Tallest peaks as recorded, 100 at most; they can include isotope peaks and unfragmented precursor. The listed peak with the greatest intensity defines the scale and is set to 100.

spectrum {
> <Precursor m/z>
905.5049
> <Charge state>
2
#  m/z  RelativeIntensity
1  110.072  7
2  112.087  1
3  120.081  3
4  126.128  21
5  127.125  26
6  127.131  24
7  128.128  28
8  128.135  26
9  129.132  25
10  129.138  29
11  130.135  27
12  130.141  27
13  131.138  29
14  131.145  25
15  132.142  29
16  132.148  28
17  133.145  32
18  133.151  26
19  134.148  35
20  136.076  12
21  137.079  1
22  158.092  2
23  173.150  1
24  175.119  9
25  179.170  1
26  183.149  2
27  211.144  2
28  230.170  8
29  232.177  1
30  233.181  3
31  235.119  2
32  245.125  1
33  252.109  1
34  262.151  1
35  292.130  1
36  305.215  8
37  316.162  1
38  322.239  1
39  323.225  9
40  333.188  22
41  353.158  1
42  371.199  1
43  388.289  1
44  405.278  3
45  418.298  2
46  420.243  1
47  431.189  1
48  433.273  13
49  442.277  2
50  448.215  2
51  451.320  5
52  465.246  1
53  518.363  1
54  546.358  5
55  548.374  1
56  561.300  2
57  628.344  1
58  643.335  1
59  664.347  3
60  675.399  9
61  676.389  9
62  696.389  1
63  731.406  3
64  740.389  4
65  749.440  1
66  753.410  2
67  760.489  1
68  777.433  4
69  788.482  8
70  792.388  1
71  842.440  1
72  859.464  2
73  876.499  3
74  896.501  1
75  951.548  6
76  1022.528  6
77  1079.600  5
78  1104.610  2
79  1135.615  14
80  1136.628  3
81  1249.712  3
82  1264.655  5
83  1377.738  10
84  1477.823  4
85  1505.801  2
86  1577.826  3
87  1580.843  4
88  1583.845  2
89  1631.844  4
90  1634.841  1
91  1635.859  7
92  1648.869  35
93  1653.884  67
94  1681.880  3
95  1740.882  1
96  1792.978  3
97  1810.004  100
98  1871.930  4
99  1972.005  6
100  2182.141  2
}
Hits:
- [+304.2071]-QLELYQGILDASR (confidence 99%)
Chemical formula: C74[13C]7H133N19[15N]2O25
Monoisotopic mass: 1808.9957 Da
Explained intensity: 75%
Cleavages seen: 11 of 12
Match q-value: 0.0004
From protein: Protein phosphatase Slingshot homolog 1 (SSH3, A0A9F2W8T8)
Species: Python bivittatus
Observed mass: 1808.995 Da
Peak annotations: y_1 at 175.119, y_2 at 262.151, y_3 at 333.188, y_4 at 448.215, y_5 at 561.300, y_7 at 731.406, y_8 at 859.464, y_9 at 1022.528, y_10 at 1135.615, y_11 at 1264.655, y_12 at 1377.738, b_1 at 433.273, b_2 at 546.358, b_3 at 675.399, b_4 at 788.482, b_5 at 951.548, b_6 at 1079.600, b_8 at 1249.712, b_10 at 1477.823, y_1-NH3 at 158.092, y_2-NH3 at 245.125, y_3-NH3 at 316.162, y_4-NH3 at 431.189, y_8-NH3 at 842.440, a_1 at 405.278, a_2 at 518.363, a_4 at 760.489, precursor-H2O^2 at 896.501, precursor at 1810.004, imm. R-NH3 at 112.087, imm. Y at 136.076, cleaved tag at 305.215, reporter ion at 126.128, reporter ion at 127.125, reporter ion at 127.131, reporter ion at 128.128, reporter ion at 128.135, reporter ion at 129.132, reporter ion at 129.138, reporter ion at 130.135, reporter ion at 130.141, reporter ion at 131.138, reporter ion at 131.145, reporter ion at 132.142, reporter ion at 132.148, reporter ion at 133.145, reporter ion at 133.151, reporter ion at 134.148, imm. Y isotope at 137.079, y_10 isotope at 1136.628

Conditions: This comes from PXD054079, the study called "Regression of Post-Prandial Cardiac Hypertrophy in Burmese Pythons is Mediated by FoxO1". Sampled organism(s): Python bivittatus. Experimental condition: material: heart ventricle tissue; mixed: pooled feeding timepoints (TMT multiplex). The proteins underwent trypsin digestion. The peptides were measured on Q Exactive HF-X. These are deconvoluted peaks, so an ion of higher charge, the precursor included, can appear at its 1+ m/z.